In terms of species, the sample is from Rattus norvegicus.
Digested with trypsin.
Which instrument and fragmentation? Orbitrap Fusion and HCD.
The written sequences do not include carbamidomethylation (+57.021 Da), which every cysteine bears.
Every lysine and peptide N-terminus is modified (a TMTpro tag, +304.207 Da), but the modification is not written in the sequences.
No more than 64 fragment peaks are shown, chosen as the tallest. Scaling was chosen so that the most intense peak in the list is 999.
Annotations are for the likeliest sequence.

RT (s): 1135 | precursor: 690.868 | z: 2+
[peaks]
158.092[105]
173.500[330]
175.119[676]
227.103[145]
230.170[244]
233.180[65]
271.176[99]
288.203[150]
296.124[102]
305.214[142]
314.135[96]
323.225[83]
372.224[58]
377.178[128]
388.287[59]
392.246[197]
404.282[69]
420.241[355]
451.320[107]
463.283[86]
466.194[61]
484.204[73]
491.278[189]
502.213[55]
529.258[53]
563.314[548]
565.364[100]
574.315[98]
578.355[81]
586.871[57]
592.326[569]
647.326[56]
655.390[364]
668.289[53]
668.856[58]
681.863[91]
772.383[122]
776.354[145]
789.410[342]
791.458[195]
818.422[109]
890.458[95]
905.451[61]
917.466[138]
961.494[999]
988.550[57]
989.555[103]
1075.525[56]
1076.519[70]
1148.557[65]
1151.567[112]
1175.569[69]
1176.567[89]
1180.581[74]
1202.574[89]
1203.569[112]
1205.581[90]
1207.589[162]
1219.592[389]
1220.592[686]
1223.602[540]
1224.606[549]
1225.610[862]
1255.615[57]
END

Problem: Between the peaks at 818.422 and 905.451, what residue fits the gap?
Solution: The residue matching the gap of 87.029 is serine (S), residue mass 87.032.

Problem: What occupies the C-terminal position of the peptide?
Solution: R, that is, arginine.

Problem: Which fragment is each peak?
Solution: y1-17 = 158.09, y1 = 175.12, internal-PE = 227.10, y2-17 = 271.18, y2 = 288.20, internal-PES-18 = 296.12, intact tag = 305.21, internal-PES = 314.14, y3-17 = 372.22, a1 = 392.25, b1 = 420.24, a2 = 463.28, b2 = 491.28, internal-PESST = 502.21, y5 = 563.31, b3-18 = 574.32, b3 = 592.33, p-18^2 = 681.86, y7-17 = 772.38, y7 = 789.41, b5 = 818.42, y8 = 890.46, b6 = 905.45, y9 = 961.49, b8-18 = 1075.53, b8-18+i = 1076.52

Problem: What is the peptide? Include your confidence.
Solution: DATPESSTLR
ID confidence: confident

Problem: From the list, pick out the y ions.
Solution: y1, y2, y5, y7, y8 and y9.